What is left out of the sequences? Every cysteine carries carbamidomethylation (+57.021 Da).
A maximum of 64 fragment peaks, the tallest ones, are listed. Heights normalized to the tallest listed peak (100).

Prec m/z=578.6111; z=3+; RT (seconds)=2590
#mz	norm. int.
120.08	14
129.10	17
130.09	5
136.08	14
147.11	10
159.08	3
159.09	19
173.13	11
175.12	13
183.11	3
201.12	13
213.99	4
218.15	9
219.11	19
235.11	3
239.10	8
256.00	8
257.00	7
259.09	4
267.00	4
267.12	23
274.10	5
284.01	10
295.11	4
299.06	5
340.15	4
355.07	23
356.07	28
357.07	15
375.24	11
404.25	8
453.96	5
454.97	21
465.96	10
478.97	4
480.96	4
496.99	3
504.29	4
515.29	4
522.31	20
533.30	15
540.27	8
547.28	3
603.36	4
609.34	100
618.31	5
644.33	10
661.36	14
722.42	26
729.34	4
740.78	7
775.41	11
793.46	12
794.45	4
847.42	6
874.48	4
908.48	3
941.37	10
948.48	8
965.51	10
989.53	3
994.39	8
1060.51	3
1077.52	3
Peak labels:
y1	175.12
y3	375.24
y5	609.34
y6	722.42
y7	793.46
y8	908.48
y9	965.51
b2	295.11
b10	941.37
y4-H2O	504.29
y9-NH3	948.48
b11-H2O	994.39
a2	267.12
int. GT	159.08
int. IS-CO	173.13
int. IS-H2O	183.11
int. IS	201.12
int. SF	235.11
int. TGD	274.10
immonium F	120.08
immonium Y	136.08
Peptide call: YMSGGTATGDAISFTVR (almost certain)
Mods: none; Formula: C74H116N20O26S; Calculated mass: 1732.8090 Da; Backbone bonds with an ion: 8 of 16; Protein: Cochlin (COCH, O43405); Residues whose order the peaks leave open: Y1-M2, S3-T8, S13-F14, T15-V16

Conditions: Organism(s): Homo sapiens. The enzyme used for digestion was trypsin. Precursors were fragmented using HCD.